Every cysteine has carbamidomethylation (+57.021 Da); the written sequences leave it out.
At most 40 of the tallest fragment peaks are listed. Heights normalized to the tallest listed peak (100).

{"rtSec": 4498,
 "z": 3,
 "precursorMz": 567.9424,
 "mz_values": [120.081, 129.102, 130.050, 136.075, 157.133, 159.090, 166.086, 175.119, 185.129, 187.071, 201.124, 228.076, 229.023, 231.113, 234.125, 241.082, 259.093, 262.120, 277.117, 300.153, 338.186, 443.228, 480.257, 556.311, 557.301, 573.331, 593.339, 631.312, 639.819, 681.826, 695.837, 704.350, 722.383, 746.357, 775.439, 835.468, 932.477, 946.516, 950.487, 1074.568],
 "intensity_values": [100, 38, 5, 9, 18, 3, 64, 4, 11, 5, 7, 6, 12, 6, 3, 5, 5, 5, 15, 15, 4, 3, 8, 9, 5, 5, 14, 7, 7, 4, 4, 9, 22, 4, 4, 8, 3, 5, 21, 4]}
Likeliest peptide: KNAELKFNFGEEEF
Assignment confidence: high, 90%
Not ruled out: none found
PTMs: none
Error: +0.5 ppm
Backbone bonds with an ion: 5 of 13
Source protein: ATP-dependent RNA helicase DDX1 (DDX1, Q92499)
Protein's organism: Homo sapiens
Residues the ladder does not order: K1-E4, K6-E11
Explained peaks:
m/z 166.086: y1
m/z 443.228: b4
m/z 556.311: b5
m/z 639.819: b11++
m/z 704.350: b12++
m/z 277.117: y2-H2O
m/z 1074.568: b9-H2O
m/z 631.312: b11-NH3++
m/z 695.837: b12-NH3++
m/z 187.071: GE internal
m/z 234.125: FN-CO internal
m/z 241.082: EE-H2O internal
m/z 259.093: EE internal
m/z 262.120: FN internal
m/z 120.081: imm. F

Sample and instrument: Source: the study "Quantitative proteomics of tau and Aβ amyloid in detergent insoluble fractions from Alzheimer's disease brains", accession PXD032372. Sample from Homo sapiens. Conditions of this sample: material: frontal cortex; clinical group: Alzheimer's disease. Digestion protease: Lys-N. These are HCD spectra acquired on Orbitrap Eclipse.